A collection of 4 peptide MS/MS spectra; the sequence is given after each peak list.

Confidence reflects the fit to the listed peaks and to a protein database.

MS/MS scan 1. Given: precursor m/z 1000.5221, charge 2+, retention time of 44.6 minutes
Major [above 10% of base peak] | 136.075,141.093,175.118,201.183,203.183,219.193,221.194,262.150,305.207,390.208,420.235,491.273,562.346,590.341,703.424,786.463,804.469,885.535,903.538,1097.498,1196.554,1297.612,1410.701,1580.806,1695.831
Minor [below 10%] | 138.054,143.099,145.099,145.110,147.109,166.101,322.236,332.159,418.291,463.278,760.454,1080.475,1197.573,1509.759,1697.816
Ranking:
1. [+304.2054]-DAVITVPAYFNDSQR (prob. 0.99)
Theoretical neutral mass: 1999.0318 Da
Fragment assignments:
175.12	y1
390.21	y3
1097.50	y9
1196.55	y10
1297.61	y11
1410.70	y12
1509.76	y13
1580.81	y14
420.24	b1
491.27	b2
590.34	b3
703.42	b4
804.47	b5
903.54	b6
1080.48	y9-NH3
786.46	b5-H2O
885.54	b6-H2O
463.28	a2
562.35	a3
332.16	internal-PAY
136.08	imm. Y

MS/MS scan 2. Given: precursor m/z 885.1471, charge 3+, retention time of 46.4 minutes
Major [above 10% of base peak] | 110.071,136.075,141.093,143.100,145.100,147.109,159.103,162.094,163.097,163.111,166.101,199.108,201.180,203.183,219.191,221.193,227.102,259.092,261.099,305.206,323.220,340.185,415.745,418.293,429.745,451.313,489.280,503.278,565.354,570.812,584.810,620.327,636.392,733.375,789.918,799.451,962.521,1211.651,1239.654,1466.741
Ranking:
1. [+304.2054]-RHPYFYAPELLYYANK[+304.2054] (prob. 0.99)
Theoretical neutral mass: 2652.4314 Da
Fragment assignments:
451.31	y1
565.35	y2
636.39	y3
799.45	y4
962.52	y5
429.75	b4^2
503.28	b5^2
584.81	b6^2
1239.65	b7
620.33	b7^2
733.38	b9^2
789.92	b10^2
1211.65	a7
199.11	internal-PE-CO
227.10	internal-PE
340.19	internal-PEL
110.07	imm. H
136.08	imm. Y

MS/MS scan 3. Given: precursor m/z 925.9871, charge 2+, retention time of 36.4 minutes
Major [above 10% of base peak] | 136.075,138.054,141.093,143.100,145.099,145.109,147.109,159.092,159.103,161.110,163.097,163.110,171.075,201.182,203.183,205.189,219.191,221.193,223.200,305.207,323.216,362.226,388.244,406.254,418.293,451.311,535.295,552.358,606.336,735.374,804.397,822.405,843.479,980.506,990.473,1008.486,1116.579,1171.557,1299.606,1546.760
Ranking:
1. [+304.2054]-TEAESWYQTK[+304.2054] (prob. 0.99)
Theoretical neutral mass: 1849.9672 Da
Fragment assignments:
451.31	y1
552.36	y2
843.48	y4
1116.58	y6
406.25	b1
535.30	b2
606.34	b3
735.37	b4
822.41	b5
1008.49	b6
1171.56	b7
1299.61	b8
804.40	b5-H2O
990.47	b6-H2O
136.08	imm. Y
159.09	imm. W
305.21	intact tag

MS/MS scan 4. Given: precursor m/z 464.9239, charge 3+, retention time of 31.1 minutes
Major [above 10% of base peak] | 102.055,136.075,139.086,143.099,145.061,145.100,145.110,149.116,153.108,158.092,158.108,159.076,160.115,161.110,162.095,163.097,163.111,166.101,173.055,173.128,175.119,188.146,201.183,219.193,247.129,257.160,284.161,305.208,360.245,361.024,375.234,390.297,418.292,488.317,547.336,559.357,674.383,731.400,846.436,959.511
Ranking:
1. [+304.2054]-EIDGGLETVR (prob. 0.85)
Theoretical neutral mass: 1391.7563 Da
Fragment assignments:
175.12	y1
375.23	y3
674.38	y6
731.40	y7
846.44	y8
959.51	y9
547.34	b2
158.09	y1-NH3
257.16	y2-NH3
102.06	imm. E

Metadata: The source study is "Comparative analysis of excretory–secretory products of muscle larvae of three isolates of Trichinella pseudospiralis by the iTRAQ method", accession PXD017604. The biological source of the sample is Trichinella pseudospiralis. Enzyme used for proteolysis: trypsin. Acquired on Q Exactive.